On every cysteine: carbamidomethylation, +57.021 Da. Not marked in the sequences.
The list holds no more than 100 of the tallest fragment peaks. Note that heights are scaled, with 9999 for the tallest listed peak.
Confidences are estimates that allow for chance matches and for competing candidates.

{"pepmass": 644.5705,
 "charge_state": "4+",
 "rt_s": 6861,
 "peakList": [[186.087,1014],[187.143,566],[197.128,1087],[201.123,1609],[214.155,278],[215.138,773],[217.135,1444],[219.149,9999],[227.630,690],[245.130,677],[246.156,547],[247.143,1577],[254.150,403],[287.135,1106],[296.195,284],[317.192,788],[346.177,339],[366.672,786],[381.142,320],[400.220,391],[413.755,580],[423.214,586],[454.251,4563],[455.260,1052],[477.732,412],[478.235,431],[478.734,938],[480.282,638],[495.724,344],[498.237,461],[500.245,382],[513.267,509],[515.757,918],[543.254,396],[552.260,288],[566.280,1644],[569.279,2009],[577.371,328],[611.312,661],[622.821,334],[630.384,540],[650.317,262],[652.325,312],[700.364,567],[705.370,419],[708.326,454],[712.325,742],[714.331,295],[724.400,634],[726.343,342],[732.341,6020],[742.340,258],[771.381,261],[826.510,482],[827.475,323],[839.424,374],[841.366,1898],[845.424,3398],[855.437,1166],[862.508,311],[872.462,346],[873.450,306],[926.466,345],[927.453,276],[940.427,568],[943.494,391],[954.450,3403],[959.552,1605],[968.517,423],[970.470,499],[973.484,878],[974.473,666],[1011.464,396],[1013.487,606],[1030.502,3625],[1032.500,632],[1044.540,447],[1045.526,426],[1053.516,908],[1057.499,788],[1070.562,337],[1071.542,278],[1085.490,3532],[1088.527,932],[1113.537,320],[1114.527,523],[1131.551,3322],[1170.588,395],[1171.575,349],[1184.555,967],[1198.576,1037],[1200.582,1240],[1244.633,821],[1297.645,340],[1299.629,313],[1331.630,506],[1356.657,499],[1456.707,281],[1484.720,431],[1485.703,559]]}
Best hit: FVDDLRPDELMLTGQIYDHAAR
Assignment confidence: very strong, 99%
Error: -0.3 ppm; Matched intensity: 58%; Bond coverage: 13 of 21; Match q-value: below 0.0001; Organism: Cupriavidus metallidurans; Precursor neutral mass: 2574.253 Da; Order not fixed by the main ion series: F1-V2, L5-L10, A21-R22
Identified fragments: y2 (246.156) | y3 (317.192) | y4 (454.251) | y4++ (227.630) | y5 (569.279) | y6 (732.341) | y6++ (366.672) | y7 (845.424) | y7++ (423.214) | y8 (973.484) | y9 (1030.502) | y9++ (515.757) | y10 (1131.551) | y10++ (566.280) | y11 (1244.633) | y11++ (622.821) | y18+++ (700.364) | b2 (247.143) | b10 (1200.582) | b11 (1331.630) | y6-H2O (714.331) | y8-H2O++ (478.235) | y8-NH3++ (478.734) | y9-NH3 (1013.487) | y10-H2O (1113.537) | y10-NH3 (1114.527) | a2 (219.149) | int. GQ (186.087) | int. LT-CO (187.143) | int. LT-H2O (197.128) | int. LT (215.138) | int. LM-CO (217.135) | int. LM (245.130) | int. TGQ (287.135) | int. MLT (346.177) | int. LTGQ (400.220) | int. DDLR (500.245)

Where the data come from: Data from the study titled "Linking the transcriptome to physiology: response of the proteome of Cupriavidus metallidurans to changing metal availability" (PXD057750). Sample from Cupriavidus metallidurans CH34. Conditions of this sample: medium: Tris-buffered mineral salt medium with sodium gluconate. The protease here was trypsin. Note that the data were acquired on Orbitrap Exploris 480 with HCD fragmentation.